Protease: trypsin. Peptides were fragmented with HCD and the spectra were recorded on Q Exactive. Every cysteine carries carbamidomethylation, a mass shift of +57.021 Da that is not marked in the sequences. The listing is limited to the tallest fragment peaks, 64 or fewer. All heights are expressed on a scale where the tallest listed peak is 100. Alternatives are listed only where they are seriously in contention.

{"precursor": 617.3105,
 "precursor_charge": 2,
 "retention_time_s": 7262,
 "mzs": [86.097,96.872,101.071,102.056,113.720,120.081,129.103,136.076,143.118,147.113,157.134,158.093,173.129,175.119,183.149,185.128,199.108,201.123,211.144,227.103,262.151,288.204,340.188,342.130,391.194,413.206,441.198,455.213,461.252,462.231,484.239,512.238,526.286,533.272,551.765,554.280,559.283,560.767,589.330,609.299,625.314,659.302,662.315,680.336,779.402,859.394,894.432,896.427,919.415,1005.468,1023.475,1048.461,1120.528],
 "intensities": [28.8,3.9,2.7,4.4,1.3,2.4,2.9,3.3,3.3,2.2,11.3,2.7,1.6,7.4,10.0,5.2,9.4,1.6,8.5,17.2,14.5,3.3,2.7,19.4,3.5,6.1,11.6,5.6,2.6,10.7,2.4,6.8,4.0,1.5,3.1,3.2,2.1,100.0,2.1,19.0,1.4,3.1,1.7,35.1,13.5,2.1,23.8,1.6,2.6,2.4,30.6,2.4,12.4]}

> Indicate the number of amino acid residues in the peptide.
Peptide length = 11 residues.

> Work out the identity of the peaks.
175.119 -> y1+ +R, 262.151 -> y2+ +S, 391.194 -> y3+ +E, 462.231 -> y4+ +A, 609.299 -> y5+ +F, 680.336 -> y6+ +A, 779.402 -> y7+ +V, 894.432 -> y8+ +D, 1023.475 -> y9+ +E, 512.238 -> y9++, 1120.528 -> y10+ +P, 560.767 -> y10++, 211.144 -> b2+ +IP, 340.188 -> b3+ +E, 455.213 -> b4+ +D, 554.280 -> b5+ +V, 625.314 -> b6+ +A, 158.093 -> y1-NH3+, 1005.468 -> y9-H2O+, 551.765 -> y10-H2O++, 183.149 -> a2+, 526.286 -> a5+, 199.108 -> internal-PE-CO, 227.103 -> internal-PE, 342.130 -> internal-PED, 441.198 -> internal-PEDV, 659.302 -> internal-PEDVAF, 86.097 -> imm(L/I), 102.056 -> imm(E), 120.081 -> imm(F)

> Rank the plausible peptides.
- IPEDVAFAESR - 99%

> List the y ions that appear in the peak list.
y1, y2, y3, y4, y5, y6, y7, y8, y9 and y10.

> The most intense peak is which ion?
m/z 560.767 is labelled y10++, which refers to the last 10 residues (PEDVAFAESR), charge 2+.

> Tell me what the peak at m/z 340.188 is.
m/z 340.188 is identified as b3+, representing the first 3 residues (IPE), charge 1+.

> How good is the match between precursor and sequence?
m/z (calc) = 617.3091; error = +2.2 ppm.